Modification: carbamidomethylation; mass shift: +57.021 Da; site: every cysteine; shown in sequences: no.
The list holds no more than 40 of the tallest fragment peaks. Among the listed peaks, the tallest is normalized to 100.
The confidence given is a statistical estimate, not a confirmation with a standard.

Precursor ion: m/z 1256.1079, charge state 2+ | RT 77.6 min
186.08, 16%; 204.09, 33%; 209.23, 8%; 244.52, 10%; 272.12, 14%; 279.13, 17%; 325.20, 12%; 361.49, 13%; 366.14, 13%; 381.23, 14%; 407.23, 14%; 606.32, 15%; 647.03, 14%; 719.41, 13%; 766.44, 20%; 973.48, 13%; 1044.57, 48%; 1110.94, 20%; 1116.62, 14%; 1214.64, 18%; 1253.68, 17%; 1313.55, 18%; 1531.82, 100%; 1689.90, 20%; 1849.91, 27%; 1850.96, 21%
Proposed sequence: GDVMSTACGTPGYVAPEVLAQKPY, probability 90%
Formula: C110H171N27O36S2
Explained intensity: 50%
From protein: Calcium/calmodulin-dependent protein kinase type 1D (Camk1d, Q8BW96)
Protein positions: 175-198
Protein's organism: Mus musculus
Observed mass: 2510.201 Da
Peptide ends: one end was not made by the enzyme
Fragment annotation:
m/z 1531.82: y14
m/z 1044.57: y9
m/z 1849.91: y17
m/z 1689.90: y16
m/z 279.13: y2
m/z 606.32: y5
m/z 272.12: b3
m/z 407.23: y3
m/z 719.41: y6

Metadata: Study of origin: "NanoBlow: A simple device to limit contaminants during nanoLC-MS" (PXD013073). The analysed material came from Mus musculus. Recorded for this sample: material: brain tryptic digest; dose: 100 ng peptide injected. Peptides were generated by digestion with trypsin. Instrument: Q Exactive (fragmentation by HCD).